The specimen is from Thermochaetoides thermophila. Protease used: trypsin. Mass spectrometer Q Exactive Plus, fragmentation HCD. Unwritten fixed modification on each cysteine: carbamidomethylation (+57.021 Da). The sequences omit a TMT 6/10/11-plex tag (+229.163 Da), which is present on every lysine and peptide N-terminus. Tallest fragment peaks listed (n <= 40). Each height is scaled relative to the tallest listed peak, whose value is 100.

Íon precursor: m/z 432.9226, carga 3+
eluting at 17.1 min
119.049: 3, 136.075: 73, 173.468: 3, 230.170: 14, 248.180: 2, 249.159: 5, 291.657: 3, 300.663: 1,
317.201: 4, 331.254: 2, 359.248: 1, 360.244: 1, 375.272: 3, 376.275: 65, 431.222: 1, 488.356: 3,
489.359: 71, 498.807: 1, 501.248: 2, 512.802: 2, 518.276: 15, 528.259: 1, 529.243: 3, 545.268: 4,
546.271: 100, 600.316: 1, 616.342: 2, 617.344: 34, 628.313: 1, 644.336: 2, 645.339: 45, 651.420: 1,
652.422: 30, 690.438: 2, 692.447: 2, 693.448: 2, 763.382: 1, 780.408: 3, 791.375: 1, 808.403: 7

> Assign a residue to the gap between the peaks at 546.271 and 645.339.
The two peaks differ by 99.068; this matches valine (V), residue mass 99.068.

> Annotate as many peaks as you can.
- y1 +K, 376.275
- y2 +L, 489.359
- y3 +Y, 652.422
- b1 +S, 317.201
- b3 +DN, 546.271
- b4 +V, 645.339
- b5 +Y, 808.403
- y1-17, 359.248
- b3-18, 528.259
- b3-17, 529.243
- b4-17, 628.313
- b5-17, 791.375
- a3, 518.276
- a4, 617.344
- a5, 780.408
- Y immonium, 136.075
- cleaved tag, 230.170

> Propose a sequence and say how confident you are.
{"SDNVYLK": "99%"}

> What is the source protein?
Ribosomal protein L18-like protein (CTHT_0045230, G0S9B5, Chaetomium thermophilum), residues 49 to 55.

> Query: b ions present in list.
b1, b3, b4 and b5.

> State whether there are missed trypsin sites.
It has none.